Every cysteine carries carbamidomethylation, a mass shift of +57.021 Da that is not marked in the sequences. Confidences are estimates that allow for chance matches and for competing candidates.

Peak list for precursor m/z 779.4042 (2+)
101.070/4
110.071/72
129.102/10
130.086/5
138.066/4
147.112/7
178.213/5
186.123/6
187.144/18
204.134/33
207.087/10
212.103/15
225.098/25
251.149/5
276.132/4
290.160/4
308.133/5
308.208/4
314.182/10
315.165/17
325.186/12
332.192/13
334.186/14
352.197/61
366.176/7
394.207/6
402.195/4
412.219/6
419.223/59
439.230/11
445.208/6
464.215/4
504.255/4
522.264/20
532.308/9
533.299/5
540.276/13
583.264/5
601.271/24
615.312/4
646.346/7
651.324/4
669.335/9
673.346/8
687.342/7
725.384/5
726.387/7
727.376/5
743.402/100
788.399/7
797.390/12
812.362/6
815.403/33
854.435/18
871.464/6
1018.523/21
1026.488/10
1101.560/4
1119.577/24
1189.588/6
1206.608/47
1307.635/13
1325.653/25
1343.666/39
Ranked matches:
#1 TLHSTFQPNISQGK [99%]
Mods: none; Elemental formula: C68H108N20O22; Calculated mass: 1556.7947 Da; Bonds covered: 12 of 13; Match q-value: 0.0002; Order taken from the database: T1-L2
Ion assignments:
mz,ion
101.070,Imm-Q
110.071,Imm-H
129.102,y1-18
130.086,y1-17
147.112,y1
186.123,y2-18
187.144,a2
204.134,y2
207.087,HS-18 internal
212.103,PN internal
225.098,HS internal
251.149,LH internal
276.132,FQ internal
314.182,y3-18
315.165,y3-17
325.186,PNI internal
332.192,y3
334.186,b3-18
352.197,b3
402.195,y4-17
412.219,PNIS internal
419.223,y4
439.230,b4
464.215,STFQ internal
522.264,b5-18
532.308,y5
540.276,b5
646.346,y6
669.335,b6-18
687.342,b6
743.402,y7
797.390,b7-18
815.403,b7
854.435,y8-17
871.464,y8
1018.523,y9
1026.488,b9
1101.560,y10-18
1119.577,y10
1189.588,y11-17
1206.608,y11
1325.653,y12-18
1343.666,y12

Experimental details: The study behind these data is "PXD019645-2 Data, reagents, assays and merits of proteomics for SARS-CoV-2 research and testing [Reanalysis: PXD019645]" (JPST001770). The digestion used trypsin. MS used: Orbitrap Fusion Lumos.